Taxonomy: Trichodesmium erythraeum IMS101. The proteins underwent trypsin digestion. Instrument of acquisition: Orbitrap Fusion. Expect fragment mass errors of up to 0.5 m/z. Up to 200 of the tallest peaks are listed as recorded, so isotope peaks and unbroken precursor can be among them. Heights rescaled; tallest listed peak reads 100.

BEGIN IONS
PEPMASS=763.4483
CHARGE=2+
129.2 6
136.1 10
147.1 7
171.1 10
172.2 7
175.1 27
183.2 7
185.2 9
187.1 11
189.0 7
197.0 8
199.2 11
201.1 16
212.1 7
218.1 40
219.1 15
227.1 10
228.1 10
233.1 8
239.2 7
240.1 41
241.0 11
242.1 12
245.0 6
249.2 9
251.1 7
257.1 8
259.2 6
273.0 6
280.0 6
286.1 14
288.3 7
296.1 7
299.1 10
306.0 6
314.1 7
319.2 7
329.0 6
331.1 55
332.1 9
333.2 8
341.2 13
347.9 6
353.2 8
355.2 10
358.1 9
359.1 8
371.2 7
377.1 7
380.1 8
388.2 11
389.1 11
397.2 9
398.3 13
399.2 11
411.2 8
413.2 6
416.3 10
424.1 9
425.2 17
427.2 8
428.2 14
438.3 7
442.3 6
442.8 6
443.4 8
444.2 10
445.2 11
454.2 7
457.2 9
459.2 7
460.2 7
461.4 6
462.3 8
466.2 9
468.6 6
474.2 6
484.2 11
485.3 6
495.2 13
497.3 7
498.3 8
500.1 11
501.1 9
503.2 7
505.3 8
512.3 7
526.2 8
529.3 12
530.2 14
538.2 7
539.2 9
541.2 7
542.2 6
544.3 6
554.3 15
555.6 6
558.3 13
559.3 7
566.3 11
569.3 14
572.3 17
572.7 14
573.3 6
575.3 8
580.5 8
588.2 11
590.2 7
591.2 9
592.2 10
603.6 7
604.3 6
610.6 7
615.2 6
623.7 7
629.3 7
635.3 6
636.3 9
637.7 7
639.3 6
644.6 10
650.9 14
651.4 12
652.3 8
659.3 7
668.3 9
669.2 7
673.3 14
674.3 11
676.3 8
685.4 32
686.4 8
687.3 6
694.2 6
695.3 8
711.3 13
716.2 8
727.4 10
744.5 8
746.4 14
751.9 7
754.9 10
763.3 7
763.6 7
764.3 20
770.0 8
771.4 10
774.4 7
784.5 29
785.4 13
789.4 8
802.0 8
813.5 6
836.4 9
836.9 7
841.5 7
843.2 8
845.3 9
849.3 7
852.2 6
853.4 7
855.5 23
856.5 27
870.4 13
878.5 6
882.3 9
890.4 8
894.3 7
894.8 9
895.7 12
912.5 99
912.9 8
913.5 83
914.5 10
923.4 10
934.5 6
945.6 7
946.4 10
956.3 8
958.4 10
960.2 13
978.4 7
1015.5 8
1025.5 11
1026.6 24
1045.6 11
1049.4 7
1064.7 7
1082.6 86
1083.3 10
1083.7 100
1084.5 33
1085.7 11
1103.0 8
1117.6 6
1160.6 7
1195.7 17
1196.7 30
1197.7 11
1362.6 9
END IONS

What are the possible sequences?
GC[Carbamidomethyl]LIGIGAVILNGLR
How sure: 99%
Alternatives: none

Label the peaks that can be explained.
y1 175.1, b2 218.1, y2 288.3, b3 331.1, y8²⁺ 428.2, b4 444.2, y4 459.2, y5-H2O 554.3, y5 572.3, y6 685.4, y6 13C 686.4, y7 784.5, y7 13C 785.4, a9 813.5, b9 841.5, y8 855.5, y9 912.5, y10 1025.5, y11 1082.6, y12 1195.7

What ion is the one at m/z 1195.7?
That peak, m/z 1195.7, is y12: the last 12 residues (IGIGAVILNGLR), charge 1+.

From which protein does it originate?
Transferase hexapeptide repeat (Tery_4486, Q10WA2), residues 94 to 108.

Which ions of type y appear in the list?
y1, y2, y4, y5, y6, y7, y8, y9, y10, y11 and y12.